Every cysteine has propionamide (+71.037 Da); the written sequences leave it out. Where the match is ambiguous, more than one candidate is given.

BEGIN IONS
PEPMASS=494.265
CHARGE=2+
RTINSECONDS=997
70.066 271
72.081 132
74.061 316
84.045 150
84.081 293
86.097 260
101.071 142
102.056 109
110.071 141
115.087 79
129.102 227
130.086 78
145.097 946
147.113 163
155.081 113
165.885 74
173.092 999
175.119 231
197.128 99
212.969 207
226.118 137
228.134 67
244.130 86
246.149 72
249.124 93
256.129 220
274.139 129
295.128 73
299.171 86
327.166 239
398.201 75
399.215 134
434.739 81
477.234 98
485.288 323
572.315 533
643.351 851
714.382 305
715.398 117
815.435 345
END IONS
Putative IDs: {"TATAASPNVR": "99%"}
Mods: none | Explained intensity: 68% | Backbone bonds with an ion: 5 of 9 | Neutral mass: 986.515 Da | Residues whose order the peaks leave open: T1-A2, S6-V9
Fragment annotation: b2 = 173.092; a2 = 145.097; y6 = 643.351; y5 = 572.315; y8 = 815.435; a1 = 74.061; y7 = 714.382; imm(P) = 70.066; b4-H2O = 327.166; y1 = 175.119; b3-H2O = 256.129; internal ATA-H2O = 226.118; y8-H2O(2+) = 399.215; imm(V) = 72.081; b3 = 274.139; b2-H2O = 155.081; internal ATA = 244.130; y9-H2O(2+) = 434.739; b5-H2O = 398.201

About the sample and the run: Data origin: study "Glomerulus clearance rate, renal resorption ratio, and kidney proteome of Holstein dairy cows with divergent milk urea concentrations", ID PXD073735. In terms of species, the sample is from Bos taurus. Conditions of this sample: strain: German Holstein; material: kidney cortex and medulla; medium: total mixed ration, 15% crude protein. Digested with trypsin. What were the spectra measured on? Q Exactive HF.